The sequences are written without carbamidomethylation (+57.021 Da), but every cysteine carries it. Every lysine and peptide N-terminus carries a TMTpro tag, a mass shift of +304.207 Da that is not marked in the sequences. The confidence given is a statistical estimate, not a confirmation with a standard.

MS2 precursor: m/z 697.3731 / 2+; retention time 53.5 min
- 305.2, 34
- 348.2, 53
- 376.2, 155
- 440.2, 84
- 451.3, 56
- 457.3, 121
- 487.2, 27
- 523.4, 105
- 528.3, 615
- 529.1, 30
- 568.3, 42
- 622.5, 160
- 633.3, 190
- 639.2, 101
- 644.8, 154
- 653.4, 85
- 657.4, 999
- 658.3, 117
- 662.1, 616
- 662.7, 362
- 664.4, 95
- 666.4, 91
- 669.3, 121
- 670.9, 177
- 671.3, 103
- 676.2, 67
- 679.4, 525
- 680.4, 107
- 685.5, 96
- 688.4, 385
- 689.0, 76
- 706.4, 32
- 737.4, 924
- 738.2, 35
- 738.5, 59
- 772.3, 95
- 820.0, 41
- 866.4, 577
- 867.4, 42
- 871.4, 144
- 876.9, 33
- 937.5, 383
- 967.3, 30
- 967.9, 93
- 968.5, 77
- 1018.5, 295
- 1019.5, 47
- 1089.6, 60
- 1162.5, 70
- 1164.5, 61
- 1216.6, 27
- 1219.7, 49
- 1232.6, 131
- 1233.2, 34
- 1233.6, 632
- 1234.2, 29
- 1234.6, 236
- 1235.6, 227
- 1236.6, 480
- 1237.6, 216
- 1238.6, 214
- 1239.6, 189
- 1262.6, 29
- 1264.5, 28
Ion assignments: 457.3 (y(4)) | 528.3 (y(5)) | 657.4 (y(6)) | 772.3 (y(7)) | 871.4 (y(8)) | 1018.5 (y(9)) | 376.2 (b(1)) | 523.4 (b(2)) | 622.5 (b(3)) | 737.4 (b(4)) | 866.4 (b(5)) | 937.5 (b(6)) | 1162.5 (b(8)) | 1219.7 (b(9)) | 440.2 (y(4)-NH3) | 639.2 (y(6)-H2O) | 348.2 (a(1)) | 688.4 (precursor-H2O^2) | 529.1 (y(5) iso1) | 658.3 (y(6) iso1) | 867.4 (b(5) iso1) | 1019.5 (y(9) iso1)
Ranked matches:
#1 AFVDEAPQGR | very high, 99%
Mods: only the fixed ones | Theoretical neutral mass: 1392.7322 Da | Error: -0.4 ppm | Matched intensity: 48% | Bond coverage: 8 of 9 | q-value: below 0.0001 | Taxon: Streptomyces formicae | Observed mass: 1392.732 Da | Order not fixed by the main ion series: P7-Q8

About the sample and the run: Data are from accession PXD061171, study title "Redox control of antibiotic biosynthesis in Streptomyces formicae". Derived from Streptomyces formicae. Digestion was done with trypsin. Instrument: Orbitrap Eclipse (fragmentation by CID). Low-resolution MS/MS; allow 0.5 m/z on fragment masses.